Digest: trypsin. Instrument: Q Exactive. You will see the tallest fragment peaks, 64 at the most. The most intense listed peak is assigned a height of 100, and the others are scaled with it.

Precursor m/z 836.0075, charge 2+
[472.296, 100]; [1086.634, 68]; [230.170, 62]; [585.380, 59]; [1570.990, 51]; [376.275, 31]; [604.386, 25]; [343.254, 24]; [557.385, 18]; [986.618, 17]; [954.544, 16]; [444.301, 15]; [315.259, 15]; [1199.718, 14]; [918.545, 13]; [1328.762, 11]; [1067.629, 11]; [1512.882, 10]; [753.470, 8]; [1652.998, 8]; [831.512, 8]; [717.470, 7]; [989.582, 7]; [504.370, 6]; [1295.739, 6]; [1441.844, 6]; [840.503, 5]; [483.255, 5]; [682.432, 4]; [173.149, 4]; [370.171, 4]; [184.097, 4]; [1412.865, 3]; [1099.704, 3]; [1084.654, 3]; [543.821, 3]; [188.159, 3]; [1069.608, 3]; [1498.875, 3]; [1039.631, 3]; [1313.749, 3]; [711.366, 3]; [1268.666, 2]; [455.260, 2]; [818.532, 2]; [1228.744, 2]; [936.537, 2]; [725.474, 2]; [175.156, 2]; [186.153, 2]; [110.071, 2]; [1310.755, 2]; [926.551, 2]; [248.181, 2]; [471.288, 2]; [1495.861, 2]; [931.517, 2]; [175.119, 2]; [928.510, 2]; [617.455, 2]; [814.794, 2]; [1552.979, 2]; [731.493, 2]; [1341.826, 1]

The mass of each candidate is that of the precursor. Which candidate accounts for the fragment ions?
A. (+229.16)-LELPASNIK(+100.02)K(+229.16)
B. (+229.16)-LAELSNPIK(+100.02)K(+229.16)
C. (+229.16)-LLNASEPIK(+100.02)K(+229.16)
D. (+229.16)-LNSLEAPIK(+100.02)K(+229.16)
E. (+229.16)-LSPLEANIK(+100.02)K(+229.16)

Pick A, (+229.16)-LELPASNIK(+100.02)K(+229.16). Count the b and y ions that match: 19 for A, 8 for B, 8 for C, 8 for D and 10 for E.

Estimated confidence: 90%
Fragment matches: cleaved tag at 230.170 | a(1) at 315.259 | b(1) at 343.254 | internal-PASN at 370.171 | y(1) at 376.275 | a(2) at 444.301 | b(2) at 472.296 | internal-PASNI at 483.255 | y(7)²⁺ at 543.821 | a(3) at 557.385 | b(3) at 585.380 | y(2) at 604.386 | b(4) at 682.432 | internal-PASNIK(+100.02) at 711.366 | y(3) at 717.470 | a(5) at 725.474 | b(5) at 753.470 | y(4) at 831.512 | b(6) at 840.503 | y(5) at 918.545 | a(7) at 926.551 | b(7)-H2O at 936.537 | b(7) at 954.544 | y(6) at 989.582 | a(8) at 1039.631 | b(8) at 1067.629 | y(7)-NH3 at 1069.608 | y(7) at 1086.634 | y(8) at 1199.718 | b(9) at 1295.739 | y(9)-H2O at 1310.755 | y(9) at 1328.762